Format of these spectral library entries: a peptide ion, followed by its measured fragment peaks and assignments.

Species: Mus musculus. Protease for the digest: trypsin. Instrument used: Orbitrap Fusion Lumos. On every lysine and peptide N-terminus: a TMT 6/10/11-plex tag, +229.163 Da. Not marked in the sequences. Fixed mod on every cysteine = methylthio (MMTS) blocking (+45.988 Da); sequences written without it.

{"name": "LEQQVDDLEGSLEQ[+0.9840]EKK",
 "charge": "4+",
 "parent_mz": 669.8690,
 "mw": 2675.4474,
 "masses": [101.071,102.055,173.128,173.149,178.327,183.112,201.123,215.102,215.139,229.118,230.170,231.061,240.098,243.134,298.139,300.681,309.194,315.259,330.129,343.254,344.145,351.130,364.710,367.270,374.215,376.276,383.221,391.734,400.247,405.732,414.245,431.792,444.302,458.188,472.297,487.307,489.323,495.818,496.313,529.272,551.829,560.338,560.834,572.360,582.345,600.355,605.026,616.879,617.377,651.887,660.394,660.892,680.398,688.908,689.403,700.419,711.387,728.414,730.356,731.359,733.533,735.914,740.413,741.417,744.919,753.430,753.925,776.165,776.417,776.667,792.956,799.486,801.463,810.465,827.482,858.974,862.576,867.979,907.982,916.488,924.997,925.492,942.508,963.533,965.541,966.534,975.027,991.618,1040.509,1057.535,1120.660,1170.619,1219.674,1220.672,1222.680,1223.680,1348.715,1349.715,1351.722,1425.706],
 "heights": [0.04,0.02,0.02,0.02,0.02,0.03,0.06,0.02,0.02,0.01,0.14,0.02,0.07,0.05,0.02,0.09,0.10,0.03,0.07,0.15,0.02,0.02,0.13,0.10,0.04,0.08,0.03,0.04,0.02,0.02,0.09,0.10,0.02,0.02,0.29,0.02,0.06,0.03,0.22,0.03,0.03,0.02,0.36,0.03,0.02,0.34,0.02,0.01,0.24,0.02,0.02,0.18,0.07,0.10,1.00,0.07,0.04,0.65,0.02,0.02,0.03,0.02,0.02,0.02,0.16,0.05,0.59,0.03,0.05,0.04,0.01,0.02,0.02,0.17,0.15,0.02,0.02,0.15,0.02,0.05,0.02,0.29,0.10,0.02,0.02,0.02,0.03,0.03,0.04,0.54,0.02,0.05,0.03,0.05,0.03,0.04,0.02,0.03,0.03,0.01],
 "label": ["imm Q","imm E","internal SL-CO","","","internal SL-H2O","internal SL","internal VD","internal LE-CO","internal DL","intact tag","internal DD","","internal LE","","","","a1","internal VDD","b1","internal DDL","","","y2 2+","","y1","","","","","","y3 2+","a2","internal QVDD","b2","y4-H2O 2+","","","y4 2+","","y5-H2O 2+","","y5 2+","a3","b3-H2O","b3","","","y6 2+","y7-H2O 2+","","y7 2+","y8-H2O 2+","","y8 2+","a4","b4-NH3","b4","","","y2","","","","y9-H2O 2+","","y9 2+","","","","","a5","y10-H2O 2+","y10 2+","b5","y11-H2O 2+","y3","y11 2+","","y12-H2O 2+","","y12 2+","b6","","","","y13 2+","y4","b7-NH3","b7","y5","b8","","","","","","","","b11-H2O"]}
Estimated probability: 99%